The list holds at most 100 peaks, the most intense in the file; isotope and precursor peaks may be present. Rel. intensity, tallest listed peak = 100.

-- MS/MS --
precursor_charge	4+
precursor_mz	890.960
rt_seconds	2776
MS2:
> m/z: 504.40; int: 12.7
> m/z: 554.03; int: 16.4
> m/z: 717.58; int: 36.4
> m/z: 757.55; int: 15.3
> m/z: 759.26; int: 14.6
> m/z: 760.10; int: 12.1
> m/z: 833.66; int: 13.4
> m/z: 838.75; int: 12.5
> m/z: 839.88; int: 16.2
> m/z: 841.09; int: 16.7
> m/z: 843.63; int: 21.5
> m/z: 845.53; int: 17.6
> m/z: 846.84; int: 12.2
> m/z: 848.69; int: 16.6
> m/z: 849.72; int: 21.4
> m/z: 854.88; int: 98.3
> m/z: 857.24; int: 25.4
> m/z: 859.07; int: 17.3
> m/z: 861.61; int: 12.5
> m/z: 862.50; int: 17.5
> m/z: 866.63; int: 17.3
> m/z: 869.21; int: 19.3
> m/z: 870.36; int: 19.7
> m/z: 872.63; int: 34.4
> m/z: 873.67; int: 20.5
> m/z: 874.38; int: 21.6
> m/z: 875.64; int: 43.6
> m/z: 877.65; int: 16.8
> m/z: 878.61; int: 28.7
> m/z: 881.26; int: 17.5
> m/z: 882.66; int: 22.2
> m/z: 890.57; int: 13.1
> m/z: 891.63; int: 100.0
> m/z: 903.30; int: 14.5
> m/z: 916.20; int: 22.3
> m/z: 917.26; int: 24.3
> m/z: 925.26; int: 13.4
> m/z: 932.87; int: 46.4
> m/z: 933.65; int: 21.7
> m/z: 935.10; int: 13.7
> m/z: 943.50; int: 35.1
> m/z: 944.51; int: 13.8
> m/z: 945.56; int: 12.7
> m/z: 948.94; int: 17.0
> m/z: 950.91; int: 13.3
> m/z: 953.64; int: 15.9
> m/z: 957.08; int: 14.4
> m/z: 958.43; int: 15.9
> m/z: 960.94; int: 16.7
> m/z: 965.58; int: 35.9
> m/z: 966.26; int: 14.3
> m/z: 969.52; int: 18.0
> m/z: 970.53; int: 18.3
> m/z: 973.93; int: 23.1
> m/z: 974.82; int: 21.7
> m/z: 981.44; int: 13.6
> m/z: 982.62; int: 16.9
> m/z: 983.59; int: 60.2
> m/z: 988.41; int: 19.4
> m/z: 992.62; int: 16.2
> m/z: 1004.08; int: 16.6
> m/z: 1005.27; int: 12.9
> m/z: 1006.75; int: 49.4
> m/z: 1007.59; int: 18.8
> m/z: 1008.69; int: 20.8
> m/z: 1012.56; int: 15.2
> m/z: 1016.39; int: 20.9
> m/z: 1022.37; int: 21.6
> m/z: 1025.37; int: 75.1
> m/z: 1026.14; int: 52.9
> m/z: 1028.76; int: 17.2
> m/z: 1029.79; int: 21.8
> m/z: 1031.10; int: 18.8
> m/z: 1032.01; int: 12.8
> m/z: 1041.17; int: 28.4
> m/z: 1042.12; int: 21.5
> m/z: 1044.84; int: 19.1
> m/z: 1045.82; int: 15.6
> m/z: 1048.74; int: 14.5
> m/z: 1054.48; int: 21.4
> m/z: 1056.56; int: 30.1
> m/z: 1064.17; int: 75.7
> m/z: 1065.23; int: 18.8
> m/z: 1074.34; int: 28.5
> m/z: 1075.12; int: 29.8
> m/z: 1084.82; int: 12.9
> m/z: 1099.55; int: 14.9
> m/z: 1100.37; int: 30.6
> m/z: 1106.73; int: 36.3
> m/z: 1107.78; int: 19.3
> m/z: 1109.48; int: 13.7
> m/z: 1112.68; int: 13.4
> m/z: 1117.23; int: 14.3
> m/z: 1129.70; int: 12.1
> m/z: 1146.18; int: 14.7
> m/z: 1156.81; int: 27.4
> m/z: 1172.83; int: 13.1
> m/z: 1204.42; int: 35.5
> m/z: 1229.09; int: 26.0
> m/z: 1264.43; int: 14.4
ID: AIQLHPLVTAGFNADFDGDQM[Oxidation]AVHIPISPEAIR as its M+1 isotope
Certainty: weak, 60%
Alternative assignments: AIQLHPLVTAGFN[Deamidated]ADFDGDQM[Oxidation]AVHIPISPEAIR - very weak, 10%; AIQ[Deamidated]LHPLVTAGFNADFDGDQM[Oxidation]AVHIPISPEAIR - very weak, 10%
Taxon: Mesomycoplasma hyopneumoniae
Peak identities for the leading candidate: b_14(2+) (717.58) | b_16(2+) (848.69) | b_8 (872.63) | b_8 13C (873.67) | y_16(2+) (875.64) | y_8 (882.66) | y_17(2+) (932.87) | y_18(2+) (1006.75) | y_19(2+) (1064.17) | y_20(2+) (1099.55) | b_21(2+) (1129.70)

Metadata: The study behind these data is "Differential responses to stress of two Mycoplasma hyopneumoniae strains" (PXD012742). Organisms in this study: Mesomycoplasma hyopneumoniae J and Mesomycoplasma hyopneumoniae 7448. Recorded for this sample: strain: 7448; treatment: control (no stress). The digestion used trypsin. Recorded with CID fragmentation (instrument: LTQ Orbitrap Elite). The fragment scans are low resolution (about ±0.5 m/z).